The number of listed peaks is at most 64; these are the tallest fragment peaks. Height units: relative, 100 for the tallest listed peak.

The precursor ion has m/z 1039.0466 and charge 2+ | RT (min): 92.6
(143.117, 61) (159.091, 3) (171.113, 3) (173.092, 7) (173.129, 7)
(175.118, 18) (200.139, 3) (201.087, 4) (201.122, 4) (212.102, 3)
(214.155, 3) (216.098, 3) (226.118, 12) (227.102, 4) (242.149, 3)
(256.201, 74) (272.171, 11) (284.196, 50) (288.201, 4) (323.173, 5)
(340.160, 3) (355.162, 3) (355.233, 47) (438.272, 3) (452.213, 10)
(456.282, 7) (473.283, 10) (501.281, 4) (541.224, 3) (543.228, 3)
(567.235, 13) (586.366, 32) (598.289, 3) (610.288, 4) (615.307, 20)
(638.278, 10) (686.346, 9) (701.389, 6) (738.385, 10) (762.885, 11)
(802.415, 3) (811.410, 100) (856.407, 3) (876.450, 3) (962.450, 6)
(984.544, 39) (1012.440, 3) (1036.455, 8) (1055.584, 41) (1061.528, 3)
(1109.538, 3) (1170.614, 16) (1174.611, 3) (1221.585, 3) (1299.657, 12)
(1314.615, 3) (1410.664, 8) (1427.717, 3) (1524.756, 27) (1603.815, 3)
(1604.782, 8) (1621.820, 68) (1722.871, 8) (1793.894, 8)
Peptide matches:
- (+57.02)-ILATPPQEDAPSVDIANIR, probability 85%
- another sequence or form, probability 15%
Mods: carbamidomethylation on the N-terminus
Theoretical neutral mass: 2076.0851 Da
Precursor mass error: -3.1 ppm
Matched intensity: 82%
Bonds covered: 15 of 18
Protein match: Transketolase (TKT, P29401)
Measured neutral mass: 2076.079 Da
Residues the ladder does not order: P11-V13, A16-N17
Peak identities: 143.117 (a1), 171.113 (b1), 173.092 (int(AT)), 175.118 (y1), 226.118 (int(PQ)), 256.201 (a2), 284.196 (b2), 288.201 (y2), 323.173 (int(PPQ)), 355.162 (int(PQE)), 355.233 (b3), 438.272 (b4-H2O), 452.213 (int(PPQE)), 456.282 (b4), 473.283 (y4), 541.224 (int(PQEDA)), 586.366 (y5), 638.278 (int(PPQEDA)), 701.389 (y6), 762.885 (y14²⁺), 802.415 (y15-H2O²⁺), 811.410 (y15²⁺), 984.544 (y9), 1055.584 (y10), 1170.614 (y11), 1299.657 (y12), 1410.664 (y13-NH3), 1427.717 (y13), 1524.756 (y14), 1603.815 (y15-H2O), 1604.782 (y15-NH3), 1621.820 (y15), 1722.871 (y16), 1793.894 (y17)

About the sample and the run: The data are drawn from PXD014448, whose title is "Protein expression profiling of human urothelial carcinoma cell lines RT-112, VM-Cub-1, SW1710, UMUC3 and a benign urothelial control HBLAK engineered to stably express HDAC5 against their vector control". The sample material stems from Homo sapiens. Cells lysed in urea/thiourea/CHAPS buffer, proteins stacked in acrylamide gel, in-gel trypsin digestion; label-free LC-MS on Ultimate 3000 RSLC with 2 h gradient and Q Exactive Plus, data-dependent top10; MaxQuant LFQ. Experimental condition: strain: VM-CUB-1; material: cultured cells; genotype: HDAC5 overexpression (lentiviral); health: urothelial carcinoma; medium: DMEM GlutaMAX with 10% fetal calf serum. Protease for the digest: trypsin. The technique used to fragment the peptides was HCD.